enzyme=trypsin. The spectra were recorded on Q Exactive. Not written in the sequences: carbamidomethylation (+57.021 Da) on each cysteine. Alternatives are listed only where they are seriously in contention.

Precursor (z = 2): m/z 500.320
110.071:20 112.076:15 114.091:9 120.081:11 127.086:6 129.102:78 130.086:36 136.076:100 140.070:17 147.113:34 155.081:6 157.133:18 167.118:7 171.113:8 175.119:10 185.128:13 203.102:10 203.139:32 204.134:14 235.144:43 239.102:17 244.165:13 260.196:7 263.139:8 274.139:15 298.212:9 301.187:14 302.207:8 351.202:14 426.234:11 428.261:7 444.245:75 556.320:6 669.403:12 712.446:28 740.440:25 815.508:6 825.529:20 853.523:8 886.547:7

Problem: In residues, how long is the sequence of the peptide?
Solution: Residue count: 9.

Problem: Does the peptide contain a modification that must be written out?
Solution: No, none to report.

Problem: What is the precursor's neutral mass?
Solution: Mass (neutral) 998.625 Da, computed as (m/z − 1.00728) × 2.

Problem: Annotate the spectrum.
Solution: 129.102 is y1-H2O+; 130.086 is y1-NH3+; 147.113 is y1+; 157.133 is a2+; 167.118 is b2-H2O+; 185.128 is b2+; 244.165 is a3+; 260.196 is y2+; 428.261 is b4+; 669.403 is b6+; 712.446 is a7+; 740.440 is b7+; 815.508 is y7+; 825.529 is a8+; 853.523 is b8+; 886.547 is y8+

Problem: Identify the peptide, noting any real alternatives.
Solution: LASRLQALK
Certainty: very high, 99%

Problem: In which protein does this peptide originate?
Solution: Apolipoprotein A-I (APOA1, A0A9L0RR06), residues 182 to 190.